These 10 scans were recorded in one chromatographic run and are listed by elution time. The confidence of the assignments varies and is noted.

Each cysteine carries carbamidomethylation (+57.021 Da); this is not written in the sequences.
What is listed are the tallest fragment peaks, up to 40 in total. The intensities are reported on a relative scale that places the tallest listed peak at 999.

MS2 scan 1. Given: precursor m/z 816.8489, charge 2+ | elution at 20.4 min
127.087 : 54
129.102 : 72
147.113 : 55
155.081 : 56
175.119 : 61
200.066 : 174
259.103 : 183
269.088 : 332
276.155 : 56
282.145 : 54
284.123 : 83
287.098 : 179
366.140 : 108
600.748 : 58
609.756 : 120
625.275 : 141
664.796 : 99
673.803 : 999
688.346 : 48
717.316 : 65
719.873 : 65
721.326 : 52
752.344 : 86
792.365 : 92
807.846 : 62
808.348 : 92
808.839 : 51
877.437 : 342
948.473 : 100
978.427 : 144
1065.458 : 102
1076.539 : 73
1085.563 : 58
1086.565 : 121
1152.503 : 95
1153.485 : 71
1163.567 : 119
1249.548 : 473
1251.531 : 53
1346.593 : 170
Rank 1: (+27.99)-GNSPPSSGEACREEK, 85%
Modified residues: formylation on the N-terminus | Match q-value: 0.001 | Neutral mass: 1631.683 Da | Residues the ladder does not order: G1-N2, G8-E9, C11-E13
Peak annotations: {"y1-H2O": 129.10, "y1": 147.11, "b2": 200.07, "a3": 259.10, "b3-H2O": 269.09, "y2": 276.16, "int(SPP)": 282.15, "b3": 287.10, "b4-H2O": 366.14, "y11^2": 625.28, "y12-H2O^2": 664.80, "y12^2": 673.80, "y13^2": 717.32, "y5": 721.33, "y6": 792.37, "precursor-H2O^2": 807.85, "precursor-H2O^2 13C": 808.35, "y8": 978.43, "y9": 1065.46, "y10": 1152.50, "y11": 1249.55, "y12": 1346.59}

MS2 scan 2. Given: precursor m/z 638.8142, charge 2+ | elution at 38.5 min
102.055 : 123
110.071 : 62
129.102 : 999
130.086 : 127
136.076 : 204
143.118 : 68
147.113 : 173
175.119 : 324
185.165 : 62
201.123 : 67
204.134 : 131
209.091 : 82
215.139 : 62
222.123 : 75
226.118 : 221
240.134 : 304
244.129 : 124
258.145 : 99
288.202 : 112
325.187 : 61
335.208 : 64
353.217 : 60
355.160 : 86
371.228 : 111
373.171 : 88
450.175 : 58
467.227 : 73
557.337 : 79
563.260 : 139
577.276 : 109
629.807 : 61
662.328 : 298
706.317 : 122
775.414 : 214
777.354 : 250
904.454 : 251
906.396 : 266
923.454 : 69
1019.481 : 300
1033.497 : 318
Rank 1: KDEELS(+27.99)SALEK, 45%; or KDEELSS(+27.99)ALEK, 45%
Neutral mass: 1275.614 Da
Peak annotations (first sequence): {"imm. E": 102.06, "y1-H2O": 129.10, "y1-NH3": 130.09, "y1": 147.11, "b2-H2O": 226.12, "b2": 244.13, "y2-H2O": 258.15, "b3-H2O": 355.16, "y3-H2O": 371.23, "b3": 373.17, "precursor-H2O^2": 629.81, "y6": 662.33, "y7": 775.41, "y8": 904.45, "y9": 1033.50}
Probably mixed in: EKLEAEMEAAR (2+), giving y1 175.12, y5 577.28, y6 706.32, y7 777.35, y8 906.40, y9 1019.48

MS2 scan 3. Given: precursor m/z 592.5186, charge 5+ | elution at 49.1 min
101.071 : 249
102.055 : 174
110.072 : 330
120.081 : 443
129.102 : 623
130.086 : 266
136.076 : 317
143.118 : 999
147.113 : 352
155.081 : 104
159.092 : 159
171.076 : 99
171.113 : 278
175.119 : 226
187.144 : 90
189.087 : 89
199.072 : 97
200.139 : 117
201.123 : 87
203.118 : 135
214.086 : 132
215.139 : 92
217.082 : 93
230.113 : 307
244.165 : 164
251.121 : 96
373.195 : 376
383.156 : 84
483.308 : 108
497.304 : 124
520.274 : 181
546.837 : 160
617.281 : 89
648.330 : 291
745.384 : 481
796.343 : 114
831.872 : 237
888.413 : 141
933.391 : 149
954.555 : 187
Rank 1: RKPLLQAWVSPSETHPVSAQPGAGTGSAK via the M+1 peak, 60%
Neutral mass: 2957.557 Da (M+1 peak)
Peak annotations: {"imm. Q": 101.07, "imm. E": 102.06, "imm. H": 110.07, "y1-H2O": 129.10, "y1-NH3": 130.09, "y1": 147.11, "imm. W": 159.09, "y2-H2O": 200.14, "y2-NH3": 201.12, "int(AGT)": 230.11, "y9^2": 373.20, "b8^2": 497.30, "y6": 520.27, "b9^2": 546.84, "y8": 648.33, "y9": 745.38}

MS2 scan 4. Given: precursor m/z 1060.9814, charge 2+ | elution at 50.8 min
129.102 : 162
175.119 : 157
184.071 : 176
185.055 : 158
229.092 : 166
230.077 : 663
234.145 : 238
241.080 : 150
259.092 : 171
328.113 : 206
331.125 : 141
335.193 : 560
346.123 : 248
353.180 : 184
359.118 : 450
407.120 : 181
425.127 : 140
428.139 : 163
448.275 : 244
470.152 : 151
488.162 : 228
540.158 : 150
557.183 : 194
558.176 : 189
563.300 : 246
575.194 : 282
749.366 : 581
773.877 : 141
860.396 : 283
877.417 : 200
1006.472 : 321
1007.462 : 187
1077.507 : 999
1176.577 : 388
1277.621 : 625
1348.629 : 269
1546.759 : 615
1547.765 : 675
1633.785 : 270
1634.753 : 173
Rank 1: NN(+0.98)EESPTATVAEQGEDITSK, 60%; or N(+0.98)NEESPTATVAEQGEDITSK, 40%
Neutral mass: 2119.948 Da
Peak annotations (first sequence): {"y1-H2O": 129.10, "b2": 230.08, "y2": 234.15, "int(EE-H2O)": 241.08, "int(EE)": 259.09, "int(EES-H2O)": 328.11, "a3": 331.13, "y3": 335.19, "int(EES)": 346.12, "b3": 359.12, "y4": 448.28, "b4-H2O": 470.15, "b4": 488.16, "b5-H2O": 557.18, "y5": 563.30, "b5": 575.19, "y7": 749.37, "y15^2": 773.88, "y8-NH3": 860.40, "y8": 877.42, "y9": 1006.47, "y10": 1077.51, "y11": 1176.58, "y12": 1277.62, "y15": 1546.76, "y15 13C": 1547.77, "y16": 1633.79}

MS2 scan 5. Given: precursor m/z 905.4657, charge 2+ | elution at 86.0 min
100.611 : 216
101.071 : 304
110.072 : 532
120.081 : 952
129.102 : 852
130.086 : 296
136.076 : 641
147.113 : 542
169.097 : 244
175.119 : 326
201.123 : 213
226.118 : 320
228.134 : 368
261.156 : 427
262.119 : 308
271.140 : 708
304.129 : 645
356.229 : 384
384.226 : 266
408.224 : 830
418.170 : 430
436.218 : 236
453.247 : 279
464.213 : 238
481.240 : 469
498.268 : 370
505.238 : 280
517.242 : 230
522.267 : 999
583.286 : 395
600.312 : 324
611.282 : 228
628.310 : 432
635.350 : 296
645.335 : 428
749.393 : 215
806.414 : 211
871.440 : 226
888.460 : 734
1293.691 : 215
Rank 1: (+27.99)-FQNVADLHLYLYSAK, 40%
Neutral mass: 1808.917 Da
Peak annotations: {"imm. Q": 101.07, "imm. H": 110.07, "imm. F": 120.08, "y1-H2O": 129.10, "y1-NH3": 130.09, "imm. Y": 136.08, "y1": 147.11, "y2-NH3": 201.12, "b2": 304.13, "b3": 418.17, "b4": 517.24, "y11": 1293.69}

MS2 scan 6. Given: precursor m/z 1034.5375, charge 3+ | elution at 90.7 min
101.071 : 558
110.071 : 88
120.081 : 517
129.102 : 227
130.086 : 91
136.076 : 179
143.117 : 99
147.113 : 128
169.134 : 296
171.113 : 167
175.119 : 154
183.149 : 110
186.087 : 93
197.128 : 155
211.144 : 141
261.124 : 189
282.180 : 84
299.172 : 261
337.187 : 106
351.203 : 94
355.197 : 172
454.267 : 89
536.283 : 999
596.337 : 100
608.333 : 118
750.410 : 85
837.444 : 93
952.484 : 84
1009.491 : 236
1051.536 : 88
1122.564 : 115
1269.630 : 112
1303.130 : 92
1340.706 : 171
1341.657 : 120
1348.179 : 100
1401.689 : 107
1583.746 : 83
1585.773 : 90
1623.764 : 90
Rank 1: LGQPVSAVAALQADGHMIAFLGDTQGQLYK via the M+2 peak, 85%; or LGQPVSAVAALQ(+0.98)ADGHMIAFLGDTQGQLYK via the M+1 peak, 5%
Modified residues: none | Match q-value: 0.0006 | Neutral mass: 3100.591 Da (M+2 peak) | Residues the ladder does not order: L1-G2, P4-I18, T24-Q25, G26-Y29
Peak annotations (first sequence): {"imm. Q": 101.07, "imm. H": 110.07, "imm. F": 120.08, "y1-H2O": 129.10, "y1-NH3": 130.09, "imm. Y": 136.08, "a2": 143.12, "y1": 147.11, "b2": 171.11, "b3": 299.17, "int(PVSA)": 355.20, "int(PVSAV)": 454.27, "y5": 608.33, "y7": 837.44, "y8": 952.48, "y9": 1009.49, "y10": 1122.56, "y11": 1269.63, "y12": 1340.71}

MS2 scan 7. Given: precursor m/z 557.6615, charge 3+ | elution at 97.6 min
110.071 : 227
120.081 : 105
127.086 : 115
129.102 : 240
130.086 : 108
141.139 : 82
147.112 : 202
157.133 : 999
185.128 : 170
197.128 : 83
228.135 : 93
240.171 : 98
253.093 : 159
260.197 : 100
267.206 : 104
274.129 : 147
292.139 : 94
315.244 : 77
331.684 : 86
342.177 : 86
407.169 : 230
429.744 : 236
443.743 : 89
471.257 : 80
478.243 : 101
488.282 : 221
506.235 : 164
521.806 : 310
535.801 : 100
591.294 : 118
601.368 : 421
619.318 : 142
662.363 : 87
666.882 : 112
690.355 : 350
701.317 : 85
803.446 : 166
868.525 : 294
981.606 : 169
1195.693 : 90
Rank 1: AIGPHDVLAT(-18.01)LLNNLK, 85%
Modified residues: dehydration on T10 | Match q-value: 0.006 | Neutral mass: 1669.963 Da | Residues the ladder does not order: A1-I2, G3-P4, A9-L11
Peak annotations: {"imm. H": 110.07, "y1-H2O": 129.10, "y1-NH3": 130.09, "y1": 147.11, "a2": 157.13, "b2": 185.13, "int(T(-18.01)L)": 197.13, "int(LN)": 228.14, "int(HD)": 253.09, "y2": 260.20, "int(GPH)": 292.14, "int(LNN)": 342.18, "int(GPHD)": 407.17, "y4-NH3": 471.26, "y4": 488.28, "b11^2": 535.80, "b6": 591.29, "y5": 601.37, "a7": 662.36, "y12^2": 666.88, "b7": 690.36, "b8": 803.45, "y8": 868.53, "y9": 981.61, "y11": 1195.69}

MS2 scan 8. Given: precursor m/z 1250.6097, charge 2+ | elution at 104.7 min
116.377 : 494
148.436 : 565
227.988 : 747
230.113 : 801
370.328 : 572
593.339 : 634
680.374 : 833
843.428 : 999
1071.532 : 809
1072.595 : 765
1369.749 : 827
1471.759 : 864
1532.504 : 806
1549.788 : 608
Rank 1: unidentified
Neutral mass: 2499.205 Da

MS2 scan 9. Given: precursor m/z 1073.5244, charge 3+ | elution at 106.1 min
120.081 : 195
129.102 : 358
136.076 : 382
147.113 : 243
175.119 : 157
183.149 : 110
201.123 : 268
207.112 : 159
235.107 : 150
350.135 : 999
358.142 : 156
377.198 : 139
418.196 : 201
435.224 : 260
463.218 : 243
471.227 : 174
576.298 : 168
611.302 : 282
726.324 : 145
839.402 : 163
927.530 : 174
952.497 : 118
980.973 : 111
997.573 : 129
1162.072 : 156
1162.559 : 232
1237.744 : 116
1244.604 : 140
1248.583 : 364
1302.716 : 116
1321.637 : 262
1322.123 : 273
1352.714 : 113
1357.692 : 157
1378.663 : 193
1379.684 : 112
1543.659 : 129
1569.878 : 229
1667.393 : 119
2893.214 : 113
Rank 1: AYDILFGDTPRPAQ(+0.98)AEDLYEILDSFTEK, 80%
Neutral mass: 3217.551 Da
Peak annotations: {"imm. F": 120.08, "y1-H2O": 129.10, "imm. Y": 136.08, "y1": 147.11, "a2": 207.11, "b2": 235.11, "b3": 350.14, "y3": 377.20, "a4": 435.22, "b4": 463.22, "b5": 576.30, "y5": 611.30, "y6": 726.32, "y7": 839.40, "y8": 952.50, "y20^2": 1162.56, "y10": 1244.60, "y22^2": 1248.58, "y23^2": 1322.12, "y11": 1357.69, "y24^2": 1378.66}

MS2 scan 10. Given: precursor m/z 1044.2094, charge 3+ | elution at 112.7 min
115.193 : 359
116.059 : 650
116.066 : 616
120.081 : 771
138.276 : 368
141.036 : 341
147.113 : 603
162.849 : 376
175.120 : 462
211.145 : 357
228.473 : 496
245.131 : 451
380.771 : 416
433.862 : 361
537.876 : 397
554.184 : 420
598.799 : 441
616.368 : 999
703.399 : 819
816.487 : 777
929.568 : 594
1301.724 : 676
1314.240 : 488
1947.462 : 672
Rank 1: FPQHTIMAGNVVTGEM(+15.99)VEELILSGADIIK via the M+2 peak, 80%; or FPQHTIM(+15.99)AGNVVTGEMVEELILSGADIIK via the M+2 peak, 5%
Neutral mass: 3129.606 Da (M+2 peak)
Peak annotations (first sequence): {"imm. F": 120.08, "y1": 147.11, "b2": 245.13, "b11^2": 598.80, "y6": 616.37, "y7": 703.40, "y8": 816.49, "y9": 929.57}

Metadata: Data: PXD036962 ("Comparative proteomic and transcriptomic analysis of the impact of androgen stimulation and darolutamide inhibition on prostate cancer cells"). Biological source: Homo sapiens. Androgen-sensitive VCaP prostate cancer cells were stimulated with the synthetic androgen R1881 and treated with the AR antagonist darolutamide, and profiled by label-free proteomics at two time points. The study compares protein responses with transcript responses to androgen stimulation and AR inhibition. The sample: strain: VCaP; material: prostate cancer cell line. The proteins underwent trypsin digestion. Spectra from Q Exactive Plus, fragmentation method HCD.